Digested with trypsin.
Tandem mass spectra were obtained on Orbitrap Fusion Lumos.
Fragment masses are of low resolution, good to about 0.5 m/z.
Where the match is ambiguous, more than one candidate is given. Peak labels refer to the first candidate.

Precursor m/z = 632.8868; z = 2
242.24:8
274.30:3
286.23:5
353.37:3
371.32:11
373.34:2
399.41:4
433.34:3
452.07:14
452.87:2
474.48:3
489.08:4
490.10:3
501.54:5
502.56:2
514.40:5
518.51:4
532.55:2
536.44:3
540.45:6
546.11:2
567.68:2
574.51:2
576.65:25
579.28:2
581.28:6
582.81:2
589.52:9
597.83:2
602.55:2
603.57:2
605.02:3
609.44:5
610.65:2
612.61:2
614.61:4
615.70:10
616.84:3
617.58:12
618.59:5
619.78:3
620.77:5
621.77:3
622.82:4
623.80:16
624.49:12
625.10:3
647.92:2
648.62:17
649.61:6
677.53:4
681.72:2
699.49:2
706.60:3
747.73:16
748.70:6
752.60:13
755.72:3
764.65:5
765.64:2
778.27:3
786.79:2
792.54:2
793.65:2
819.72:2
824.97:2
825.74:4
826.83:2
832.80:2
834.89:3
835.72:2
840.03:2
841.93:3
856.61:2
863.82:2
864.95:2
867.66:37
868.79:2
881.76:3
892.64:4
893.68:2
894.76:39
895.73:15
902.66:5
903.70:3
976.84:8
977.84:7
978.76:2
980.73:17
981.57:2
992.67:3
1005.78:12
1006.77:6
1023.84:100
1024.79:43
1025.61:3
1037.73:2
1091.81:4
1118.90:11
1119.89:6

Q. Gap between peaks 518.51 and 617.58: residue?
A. The interval measures 99.07 and matches valine (V), residue mass 99.07.

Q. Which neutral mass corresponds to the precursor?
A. 1263.759 Da, which is the difference m/z − 1.00728 multiplied by 2.

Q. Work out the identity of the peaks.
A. 648.62 = y5 | 747.73 = y6 +V | 894.76 = y7 +F | 1023.84 = y8 +E | 576.65 = y9++ +K | 242.24 = b2 +LK | 371.32 = b3 +E | 518.51 = b4 +F | 617.58 = b5 +V | 764.65 = b6 +F | 892.64 = b7 +Q | 1005.78 = b8 +I | 1118.90 = b9 +L | 353.37 = b3-H2O | 589.52 = a5 | 618.59 = b5 M+1 | 649.61 = y5 M+1 | 748.70 = y6 M+1 | 765.64 = b6 M+1 | 893.68 = b7 M+1 | 895.73 = y7 M+1 | 1024.79 = y8 M+1 | 1119.89 = b9 M+1

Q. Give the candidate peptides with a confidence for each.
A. LKEFVFQILK
Confidence: 99%

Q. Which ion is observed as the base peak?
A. At m/z 1023.84: y8, corresponding to the last 8 residues (EFVFQILK), charge 1+.

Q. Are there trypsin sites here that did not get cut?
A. n = 1; after K2.